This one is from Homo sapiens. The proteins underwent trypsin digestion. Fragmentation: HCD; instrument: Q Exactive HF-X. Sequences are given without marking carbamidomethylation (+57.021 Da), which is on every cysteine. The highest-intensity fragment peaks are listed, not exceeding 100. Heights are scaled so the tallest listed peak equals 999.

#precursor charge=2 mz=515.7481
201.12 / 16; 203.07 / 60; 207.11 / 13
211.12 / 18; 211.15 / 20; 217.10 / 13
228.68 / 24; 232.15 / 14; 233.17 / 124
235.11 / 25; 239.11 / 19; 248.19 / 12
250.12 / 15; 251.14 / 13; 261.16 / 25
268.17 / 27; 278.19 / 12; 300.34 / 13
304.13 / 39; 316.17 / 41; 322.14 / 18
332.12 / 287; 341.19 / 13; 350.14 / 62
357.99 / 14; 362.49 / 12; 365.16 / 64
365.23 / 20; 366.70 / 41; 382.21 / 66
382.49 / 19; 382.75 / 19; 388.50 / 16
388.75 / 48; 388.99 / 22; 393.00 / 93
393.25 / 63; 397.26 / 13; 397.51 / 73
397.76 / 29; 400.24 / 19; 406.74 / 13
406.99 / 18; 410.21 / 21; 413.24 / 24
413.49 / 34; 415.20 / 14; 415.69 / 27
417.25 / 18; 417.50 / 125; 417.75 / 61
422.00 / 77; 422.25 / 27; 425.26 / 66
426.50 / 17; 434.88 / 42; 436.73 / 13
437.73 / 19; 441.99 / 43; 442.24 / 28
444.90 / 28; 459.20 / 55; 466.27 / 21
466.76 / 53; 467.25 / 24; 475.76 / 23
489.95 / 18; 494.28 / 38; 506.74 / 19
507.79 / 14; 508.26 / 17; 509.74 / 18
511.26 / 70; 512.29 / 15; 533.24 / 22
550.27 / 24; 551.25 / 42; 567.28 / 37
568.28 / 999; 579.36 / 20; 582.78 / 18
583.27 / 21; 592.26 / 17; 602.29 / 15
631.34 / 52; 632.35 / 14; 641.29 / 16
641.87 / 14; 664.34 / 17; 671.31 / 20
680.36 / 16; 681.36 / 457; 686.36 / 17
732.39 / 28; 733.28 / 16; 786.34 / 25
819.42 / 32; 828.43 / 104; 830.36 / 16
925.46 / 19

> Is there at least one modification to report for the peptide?
Yes, it is modified: a heavy SILAC label on R9.

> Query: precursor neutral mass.
With 1.00728 as the proton mass, (m/z − 1.00728) × 2 = 1029.482 Da.

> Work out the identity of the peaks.
268.17,y2
382.21,y3
511.26,y4
568.28,y5
681.36,y6
341.19,y6 2+
828.43,y7
203.07,b2
350.14,b3
251.14,y2-NH3
550.27,y5-H2O
551.25,y5-NH3
664.34,y6-NH3
332.12,b3-H2O
322.14,a3
506.74,precursor-H2O 2+
207.11,int SF-CO
217.10,int SF-H2O
233.17,int FI-CO
235.11,int SF
261.16,int FI

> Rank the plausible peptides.
DSFIGENSR(+6) (0.99)